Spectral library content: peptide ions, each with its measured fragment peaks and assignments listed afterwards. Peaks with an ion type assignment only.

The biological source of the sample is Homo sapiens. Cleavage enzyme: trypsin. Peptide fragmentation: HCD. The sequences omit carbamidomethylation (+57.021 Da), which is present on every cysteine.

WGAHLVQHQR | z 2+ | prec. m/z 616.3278
(110.072, 2449) imm(H); (159.092, 924) imm(W); (175.120, 1900) y1; (209.104, 920) internal AH; (223.156, 733) internal HL-28; (244.109, 1365) b2; (251.151, 1189) internal HL; (266.125, 1214) internal QH;
(303.178, 1409) y2; (315.146, 520) b3; (322.189, 535) internal AHL; (379.213, 603) internal GAHL; (424.210, 1804) a4; (440.238, 2434) y3; (452.205, 1859) b4; (459.258, 5091) y7^2+;
(478.281, 620) internal HLVQ; (494.777, 1457) y8^2+; (520.268, 637) b9-18^2+; (523.288, 2640) y9^2+; (537.294, 1664) a5; (565.289, 2097) b5; (568.297, 4494) y4; (607.320, 468) p-18^2+;
(607.815, 4386) p-17^2+; (650.341, 524) y5-17; (664.359, 1092) b6; (667.365, 9999) y5; (763.423, 587) y6-17; (780.449, 7852) y6; (917.508, 1958) y7; (988.547, 662) y8;
(1045.568, 945) y9
Probability correct: 0.99